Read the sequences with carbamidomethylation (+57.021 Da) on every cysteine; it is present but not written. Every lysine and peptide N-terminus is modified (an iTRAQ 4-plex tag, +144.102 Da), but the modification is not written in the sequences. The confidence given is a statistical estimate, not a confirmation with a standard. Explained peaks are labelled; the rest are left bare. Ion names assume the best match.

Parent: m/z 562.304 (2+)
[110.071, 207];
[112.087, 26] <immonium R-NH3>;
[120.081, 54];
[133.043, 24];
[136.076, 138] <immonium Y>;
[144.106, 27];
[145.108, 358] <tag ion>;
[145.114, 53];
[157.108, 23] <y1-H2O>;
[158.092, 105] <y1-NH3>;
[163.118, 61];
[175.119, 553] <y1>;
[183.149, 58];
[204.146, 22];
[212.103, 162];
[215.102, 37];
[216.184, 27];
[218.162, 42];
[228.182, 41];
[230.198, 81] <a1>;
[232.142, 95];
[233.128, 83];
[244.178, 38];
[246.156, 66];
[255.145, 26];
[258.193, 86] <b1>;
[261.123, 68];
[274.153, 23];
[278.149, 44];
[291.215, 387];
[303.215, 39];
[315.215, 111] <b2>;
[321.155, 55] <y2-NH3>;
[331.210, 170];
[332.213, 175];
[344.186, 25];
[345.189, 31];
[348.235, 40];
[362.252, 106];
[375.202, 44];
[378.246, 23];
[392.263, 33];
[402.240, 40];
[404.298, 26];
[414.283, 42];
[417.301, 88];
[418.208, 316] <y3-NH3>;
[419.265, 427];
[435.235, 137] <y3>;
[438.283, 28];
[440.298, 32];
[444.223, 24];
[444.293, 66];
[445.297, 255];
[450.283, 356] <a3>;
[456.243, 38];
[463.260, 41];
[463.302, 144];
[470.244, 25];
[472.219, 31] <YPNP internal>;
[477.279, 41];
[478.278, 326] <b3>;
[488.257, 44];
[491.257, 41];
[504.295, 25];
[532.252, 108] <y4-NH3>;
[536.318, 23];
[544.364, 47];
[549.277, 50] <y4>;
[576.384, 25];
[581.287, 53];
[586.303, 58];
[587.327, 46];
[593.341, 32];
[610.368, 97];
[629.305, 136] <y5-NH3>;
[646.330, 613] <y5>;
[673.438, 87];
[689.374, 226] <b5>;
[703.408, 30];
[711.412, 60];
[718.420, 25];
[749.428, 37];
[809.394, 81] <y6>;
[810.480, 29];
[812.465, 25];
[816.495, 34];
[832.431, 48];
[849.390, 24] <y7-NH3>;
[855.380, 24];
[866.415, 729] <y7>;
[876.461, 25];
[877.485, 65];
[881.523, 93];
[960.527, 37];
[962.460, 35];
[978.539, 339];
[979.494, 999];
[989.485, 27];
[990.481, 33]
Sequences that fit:
1. LGYPNPYR, 99%
Mods: only the fixed ones
Formula: C50[13C]3H78N13[15N]O13
Theoretical neutral mass: 1122.5944 Da
Organism: Mus musculus
Neutral mass: 1122.593 Da

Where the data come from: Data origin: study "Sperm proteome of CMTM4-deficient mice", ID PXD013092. The sample material stems from Mus musculus. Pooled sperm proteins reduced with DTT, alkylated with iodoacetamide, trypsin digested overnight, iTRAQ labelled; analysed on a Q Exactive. Recorded for this sample: material: sperm; itraq mix: Cmtm4 knockout and wild type. The peptides come from proteins digested with trypsin. MS/MS acquired on Q Exactive.